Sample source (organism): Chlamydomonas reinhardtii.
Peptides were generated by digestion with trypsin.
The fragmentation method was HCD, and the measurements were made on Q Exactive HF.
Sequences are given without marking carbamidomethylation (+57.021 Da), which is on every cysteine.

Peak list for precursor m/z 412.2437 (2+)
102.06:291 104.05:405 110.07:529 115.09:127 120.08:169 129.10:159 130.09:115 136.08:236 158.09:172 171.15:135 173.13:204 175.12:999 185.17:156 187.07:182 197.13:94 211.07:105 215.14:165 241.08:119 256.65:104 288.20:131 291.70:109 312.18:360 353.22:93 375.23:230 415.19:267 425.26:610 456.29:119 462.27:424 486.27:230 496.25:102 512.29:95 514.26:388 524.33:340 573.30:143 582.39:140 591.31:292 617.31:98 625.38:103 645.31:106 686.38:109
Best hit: EGLVIHR 99%
Modified residues: none
Elemental formula: C36H62N12O10
Calculated mass: 822.4712 Da
Cleavages seen: 5 of 6
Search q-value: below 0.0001
Source protein: Choline transporter-like protein (CHLRE_01g021500v5, A0A2K3E635)
Location: 12-18
Protein's organism: Chlamydomonas reinhardtii
Observed mass: 822.473 Da
Peak assignments:
a1+	102.06
immonium H	110.07
y1-NH3+	158.09
y1+	175.12
b2+	187.07
y2+	312.18
y3+	425.26
y4+	524.33